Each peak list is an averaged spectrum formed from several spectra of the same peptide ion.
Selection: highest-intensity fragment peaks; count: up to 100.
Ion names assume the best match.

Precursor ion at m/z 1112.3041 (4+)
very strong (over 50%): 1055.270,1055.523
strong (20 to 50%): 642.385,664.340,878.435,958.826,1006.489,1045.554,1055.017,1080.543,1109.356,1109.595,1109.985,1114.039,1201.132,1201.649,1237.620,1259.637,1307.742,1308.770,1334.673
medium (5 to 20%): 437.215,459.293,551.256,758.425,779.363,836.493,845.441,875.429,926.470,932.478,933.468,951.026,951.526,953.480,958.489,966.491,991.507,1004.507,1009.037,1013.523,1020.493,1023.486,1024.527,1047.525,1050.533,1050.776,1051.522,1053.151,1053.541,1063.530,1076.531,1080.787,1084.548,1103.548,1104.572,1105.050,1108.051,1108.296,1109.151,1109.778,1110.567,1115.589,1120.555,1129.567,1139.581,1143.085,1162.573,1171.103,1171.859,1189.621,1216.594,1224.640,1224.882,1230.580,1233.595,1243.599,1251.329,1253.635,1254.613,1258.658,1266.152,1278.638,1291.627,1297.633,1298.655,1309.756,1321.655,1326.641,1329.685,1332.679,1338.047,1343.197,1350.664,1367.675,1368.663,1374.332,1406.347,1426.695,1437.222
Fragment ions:
m/z 459.293: y4
m/z 758.425: y7 +IAD
m/z 1024.527: y9 +HE
m/z 1139.581: y10 +D
m/z 1367.675: y12 +DI
m/z 926.470: y16++
m/z 1047.525: y18++ +IE
m/z 1104.572: y19++ +N
m/z 1243.599: y21++ +YD
m/z 1297.633: y33+++
m/z 1326.641: y34+++ +S
m/z 1406.347: y37+++ +PAA
m/z 1055.017: y37++++
m/z 1233.595: b23++
m/z 1291.627: b35+++
m/z 1350.664: y12-NH3
m/z 1023.486: b11-H2O
m/z 1053.541: b20-H2O++
m/z 1108.051: prec-NH3++++
m/z 1055.270: y37++++ iso1
m/z 1055.523: y37++++ iso2
m/z 1108.296: prec-NH3++++ iso1
m/z 1368.663: y12 iso1
Suggested sequence: GATPAASDIQEAKEILVEHYDNIEQKIDDIDHEIADLQAK
Posterior probability: 90%
Next best: none found
Modified residues: none
Chemical formula: C192H305N51O70
Theoretical neutral mass: 4445.1874 Da
From protein: Proline/betaine transporter (proP, P0C0L7)
Residues: 448-487

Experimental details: Sample species: Escherichia coli. Note that fragmentation was by HCD.